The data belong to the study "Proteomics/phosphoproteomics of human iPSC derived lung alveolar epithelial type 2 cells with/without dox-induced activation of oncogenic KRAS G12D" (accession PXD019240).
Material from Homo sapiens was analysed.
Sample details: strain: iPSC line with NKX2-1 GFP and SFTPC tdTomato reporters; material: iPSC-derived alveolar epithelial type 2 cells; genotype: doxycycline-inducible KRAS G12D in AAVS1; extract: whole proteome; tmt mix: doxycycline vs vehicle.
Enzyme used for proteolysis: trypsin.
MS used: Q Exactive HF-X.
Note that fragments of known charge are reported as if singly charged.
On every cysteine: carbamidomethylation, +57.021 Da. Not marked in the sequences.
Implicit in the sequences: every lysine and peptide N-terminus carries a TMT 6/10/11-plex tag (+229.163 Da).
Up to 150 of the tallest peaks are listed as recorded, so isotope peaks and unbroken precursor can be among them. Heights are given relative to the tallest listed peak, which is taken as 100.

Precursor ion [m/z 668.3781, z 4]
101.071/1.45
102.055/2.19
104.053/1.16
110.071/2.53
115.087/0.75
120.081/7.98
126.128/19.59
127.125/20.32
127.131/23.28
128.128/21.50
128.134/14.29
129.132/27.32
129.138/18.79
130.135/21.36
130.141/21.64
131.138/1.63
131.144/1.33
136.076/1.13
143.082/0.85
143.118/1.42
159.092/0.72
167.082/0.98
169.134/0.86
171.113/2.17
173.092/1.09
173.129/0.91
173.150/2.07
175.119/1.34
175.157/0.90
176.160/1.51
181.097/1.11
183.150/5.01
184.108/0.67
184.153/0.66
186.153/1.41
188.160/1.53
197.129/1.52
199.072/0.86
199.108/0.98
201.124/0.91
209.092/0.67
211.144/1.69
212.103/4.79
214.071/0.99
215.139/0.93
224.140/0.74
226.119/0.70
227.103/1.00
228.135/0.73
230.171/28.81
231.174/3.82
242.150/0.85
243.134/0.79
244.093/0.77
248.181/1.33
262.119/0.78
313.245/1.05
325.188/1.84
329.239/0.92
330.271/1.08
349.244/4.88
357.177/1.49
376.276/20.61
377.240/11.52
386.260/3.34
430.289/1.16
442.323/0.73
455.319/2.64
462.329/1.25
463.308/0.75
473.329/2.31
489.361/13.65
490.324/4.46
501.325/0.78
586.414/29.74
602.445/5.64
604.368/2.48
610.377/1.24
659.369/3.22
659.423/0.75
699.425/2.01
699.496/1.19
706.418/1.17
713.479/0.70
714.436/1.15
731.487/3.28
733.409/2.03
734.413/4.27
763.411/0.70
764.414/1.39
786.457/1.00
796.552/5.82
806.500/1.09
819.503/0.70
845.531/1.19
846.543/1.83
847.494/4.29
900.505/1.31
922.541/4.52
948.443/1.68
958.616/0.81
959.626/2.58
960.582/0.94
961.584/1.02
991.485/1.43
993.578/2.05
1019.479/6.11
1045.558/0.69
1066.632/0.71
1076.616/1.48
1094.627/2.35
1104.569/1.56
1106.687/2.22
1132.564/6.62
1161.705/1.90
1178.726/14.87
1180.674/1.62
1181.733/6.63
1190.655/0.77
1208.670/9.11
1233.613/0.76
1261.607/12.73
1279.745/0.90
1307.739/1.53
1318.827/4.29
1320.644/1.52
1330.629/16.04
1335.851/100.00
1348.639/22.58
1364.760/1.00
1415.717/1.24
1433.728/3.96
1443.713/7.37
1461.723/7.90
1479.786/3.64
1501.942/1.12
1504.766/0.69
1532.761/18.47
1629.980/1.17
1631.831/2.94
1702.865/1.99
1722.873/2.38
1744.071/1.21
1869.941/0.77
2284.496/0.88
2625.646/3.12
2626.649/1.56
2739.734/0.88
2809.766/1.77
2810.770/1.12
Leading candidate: RGTDECAIESIAVAATPIPKL (confidence 0.99)
PTMs: only the fixed ones
Molecular formula: C111[13C]8H202N28[15N]2O36S
Monoisotopic mass: 2669.4828 Da
Precursor mass error: +0.2 ppm
Intensity explained: 54%
Cleavages seen: 14 of 20
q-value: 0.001
From protein: Dipeptidyl peptidase 1 (CTSC, P53634)
Location: 443-463
Species: Homo sapiens
Observed mass: 2669.483 Da
Stretches of unproven order: R1-D4, E5-C6, A15-T16, K20-L21
Fragment assignments: y2 = 489.361, y3 = 586.414, y4 = 699.496, y5 = 796.552, b4 = 659.369, b6 = 948.443, b7 = 1019.479, b8 = 1132.564, b9 = 1261.607, b10 = 1348.639, b11 = 1461.723, b12 = 1532.761, b13 = 1631.831, b14 = 1702.865, b10-H2O = 1330.629, b11-H2O = 1443.713, a7 = 991.485, a8 = 1104.569, a9 = 1233.613, a10 = 1320.644, a11 = 1433.728, a12 = 1504.766, int. AVA = 242.150, imm(E) = 102.055, whole tag = 230.171, tag reporter = 126.128, tag reporter = 127.125, tag reporter = 127.131, tag reporter = 128.128, tag reporter = 128.134, tag reporter = 129.132, tag reporter = 129.138, tag reporter = 130.135, tag reporter = 130.141, tag reporter = 131.138, tag reporter = 131.144, whole tag 13C = 231.174